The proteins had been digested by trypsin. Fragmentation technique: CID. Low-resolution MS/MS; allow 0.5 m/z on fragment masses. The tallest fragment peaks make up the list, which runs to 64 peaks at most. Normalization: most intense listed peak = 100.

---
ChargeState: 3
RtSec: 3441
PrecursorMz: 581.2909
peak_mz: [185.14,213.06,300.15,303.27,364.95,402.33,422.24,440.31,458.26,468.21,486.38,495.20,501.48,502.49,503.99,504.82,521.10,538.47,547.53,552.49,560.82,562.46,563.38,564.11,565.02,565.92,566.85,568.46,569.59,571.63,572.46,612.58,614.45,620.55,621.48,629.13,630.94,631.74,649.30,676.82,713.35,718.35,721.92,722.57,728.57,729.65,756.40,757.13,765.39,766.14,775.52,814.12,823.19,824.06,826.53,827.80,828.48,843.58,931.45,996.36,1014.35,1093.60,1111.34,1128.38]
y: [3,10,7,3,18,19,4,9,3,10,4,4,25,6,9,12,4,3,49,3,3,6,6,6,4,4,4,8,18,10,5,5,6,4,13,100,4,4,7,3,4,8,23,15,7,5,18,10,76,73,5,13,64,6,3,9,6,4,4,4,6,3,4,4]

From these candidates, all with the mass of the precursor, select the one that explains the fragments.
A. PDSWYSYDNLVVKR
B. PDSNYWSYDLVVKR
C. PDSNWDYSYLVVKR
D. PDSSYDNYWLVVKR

A

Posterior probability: 0.99
Fragment ions:
  185.14 a2
  213.06 b2
  300.15 b3
  303.27 y2
  364.95 y6^2+
  402.33 y3
  422.24 y7^2+
  468.21 b4-18
  486.38 b4
  501.48 y4
  502.49 y4 13C
  503.99 y8^2+
  504.82 y12-18^3+
  547.53 y9^2+
  614.45 y5
  621.48 b10^2+
  629.13 y10^2+
  649.30 b5
  718.35 b6-18
  721.92 y11^2+
  728.57 y6
  756.40 y12-18^2+
  765.39 y12^2+
  814.12 y13-18^2+
  823.19 y13^2+
  843.58 y7
  1014.35 b8
  1093.60 y9
  1128.38 b9